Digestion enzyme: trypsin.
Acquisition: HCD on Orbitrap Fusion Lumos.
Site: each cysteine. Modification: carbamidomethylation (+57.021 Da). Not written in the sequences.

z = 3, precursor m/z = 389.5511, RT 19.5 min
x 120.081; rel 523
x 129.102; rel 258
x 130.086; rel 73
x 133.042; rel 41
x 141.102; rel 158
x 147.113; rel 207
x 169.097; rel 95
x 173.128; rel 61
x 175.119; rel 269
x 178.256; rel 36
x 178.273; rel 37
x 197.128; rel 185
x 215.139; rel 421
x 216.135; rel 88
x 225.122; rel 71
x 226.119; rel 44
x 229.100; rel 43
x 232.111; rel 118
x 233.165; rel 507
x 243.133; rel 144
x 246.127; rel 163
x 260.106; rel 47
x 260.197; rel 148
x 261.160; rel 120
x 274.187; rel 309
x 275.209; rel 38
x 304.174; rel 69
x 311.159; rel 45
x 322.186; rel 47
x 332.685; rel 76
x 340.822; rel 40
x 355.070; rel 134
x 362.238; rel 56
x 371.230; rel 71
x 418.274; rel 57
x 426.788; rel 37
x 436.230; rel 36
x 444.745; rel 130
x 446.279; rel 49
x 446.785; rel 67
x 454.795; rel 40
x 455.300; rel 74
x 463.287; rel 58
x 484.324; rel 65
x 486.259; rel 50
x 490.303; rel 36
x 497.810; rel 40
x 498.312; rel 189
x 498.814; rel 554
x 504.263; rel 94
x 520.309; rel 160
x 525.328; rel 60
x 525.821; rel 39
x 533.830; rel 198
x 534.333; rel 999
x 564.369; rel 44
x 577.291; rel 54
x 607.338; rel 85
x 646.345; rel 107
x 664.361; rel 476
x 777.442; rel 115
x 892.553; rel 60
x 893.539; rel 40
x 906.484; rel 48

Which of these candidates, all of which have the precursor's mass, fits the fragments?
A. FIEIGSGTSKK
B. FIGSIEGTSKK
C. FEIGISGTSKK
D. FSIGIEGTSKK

Result: A, FIEIGSGTSKK. b and y ions matched in the spectrum: 12 for A, 7 for B, 8 for C and 5 for D.

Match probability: 99%
Ion assignments:
120.081 → Imm-F
129.102 → y1-H2O
130.086 → y1-NH3
147.113 → y1
233.165 → a2
261.160 → b2
275.209 → y2
304.174 → y6(2+)
332.685 → y7(2+)
362.238 → y3
444.745 → y9-H2O(2+)
463.287 → y4
520.309 → y5
607.338 → y6
646.345 → y7-H2O
664.361 → y7
777.442 → y8
906.484 → y9